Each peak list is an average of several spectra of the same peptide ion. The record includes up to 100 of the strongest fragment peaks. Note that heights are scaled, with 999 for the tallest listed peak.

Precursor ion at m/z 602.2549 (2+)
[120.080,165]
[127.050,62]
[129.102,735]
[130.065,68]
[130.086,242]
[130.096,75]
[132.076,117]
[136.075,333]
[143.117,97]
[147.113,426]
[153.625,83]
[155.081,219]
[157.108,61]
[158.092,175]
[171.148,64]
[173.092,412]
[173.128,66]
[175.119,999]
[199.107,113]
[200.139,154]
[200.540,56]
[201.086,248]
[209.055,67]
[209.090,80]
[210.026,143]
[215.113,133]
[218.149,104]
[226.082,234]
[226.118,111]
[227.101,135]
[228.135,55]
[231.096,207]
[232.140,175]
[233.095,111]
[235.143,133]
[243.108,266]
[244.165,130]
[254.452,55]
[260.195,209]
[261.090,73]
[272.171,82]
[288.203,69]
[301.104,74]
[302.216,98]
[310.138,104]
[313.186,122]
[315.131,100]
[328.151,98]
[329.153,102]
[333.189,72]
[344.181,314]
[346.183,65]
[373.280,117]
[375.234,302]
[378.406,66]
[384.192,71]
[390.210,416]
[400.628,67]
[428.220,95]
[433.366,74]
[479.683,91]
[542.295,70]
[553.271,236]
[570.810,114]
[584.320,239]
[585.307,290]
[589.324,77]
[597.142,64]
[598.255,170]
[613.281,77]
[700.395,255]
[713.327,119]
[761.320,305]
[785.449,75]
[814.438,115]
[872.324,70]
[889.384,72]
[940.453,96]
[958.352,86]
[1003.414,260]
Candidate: AENQY(+44.99)YGTGR - 0.50; alternatively AENQYY(+44.99)GTGR - 0.50
From protein: Small ribosomal subunit protein uS9 (rpsI, P0A7X3)
Protein's organism: Escherichia coli
Assigned peaks (first sequence): y1 (175.12), y4 (390.21), a2 (173.09), immonium Y (136.08), y6 (761.32), y8 (1003.41), b2 (201.09), y5 (553.27), y2 (232.14), y1-NH3 (158.09), y2-NH3 (215.11), b3 (315.13), y7 (889.38), y3 (333.19), y1-H2O (157.11)

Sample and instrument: The sample material stems from Escherichia coli. Fragmentation type: HCD.